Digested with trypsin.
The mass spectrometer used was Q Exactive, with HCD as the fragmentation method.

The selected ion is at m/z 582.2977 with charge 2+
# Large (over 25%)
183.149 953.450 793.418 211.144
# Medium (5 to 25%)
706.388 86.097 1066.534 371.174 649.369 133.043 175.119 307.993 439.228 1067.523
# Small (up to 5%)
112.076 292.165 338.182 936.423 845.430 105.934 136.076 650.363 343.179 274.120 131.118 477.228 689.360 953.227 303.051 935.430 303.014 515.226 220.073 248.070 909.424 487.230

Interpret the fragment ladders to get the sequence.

The precursor's neutral mass is 1162.581 Da, given m/z 582.2977 and charge 2+.

y ladder (C-terminus first), start = water + proton (19.018):
y1 175.119: +156.101 = R
y2 338.182: +163.063 = Y
y3 439.228: +101.046 = T
y5 649.369: +210.141 = possibly L/I + P
y6 706.388: +57.019 = G
y7 793.418: +87.030 = S
y8 953.450: +160.032 = C(+57.02)
y9 1066.534: +113.084 = L/I
Interval from the last y ion to the full peptide (MH+): 97.05 = P

Here is the b series, read from the N-terminus and starting from a proton (1.007):
b2 211.144: +210.137 = possibly L/I + P
b3 371.174: +160.030 = C(+57.02)
b5 515.226: +144.052 = possibly G + S

So far the sequence reads PLC(cam)SG[210.141]TYR, with masses in place of the unread parts. L is written for L/I.

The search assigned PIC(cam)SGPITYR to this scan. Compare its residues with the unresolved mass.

- PI: calculated 210.137, observed 210.141
Peptide mass: 1162.580 Da (calculated).

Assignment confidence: confident, 99%
Peak identities: imm(L/I) at 86.097, imm(C(cam)) at 133.043, imm(Y) at 136.076, y1 at 175.119, a2 at 183.149, b2 at 211.144, int. C(cam)S-CO at 220.073, int. C(cam)S at 248.070, int. IC(cam) at 274.120, y2 at 338.182, a3 at 343.179, b3 at 371.174, y3 at 439.228, y8++ at 477.228, a5 at 487.230, b5 at 515.226, y5 at 649.369, y6-NH3 at 689.360, y6 at 706.388, y7 at 793.418, y8-NH3 at 936.423, y8 at 953.450, y9 at 1066.534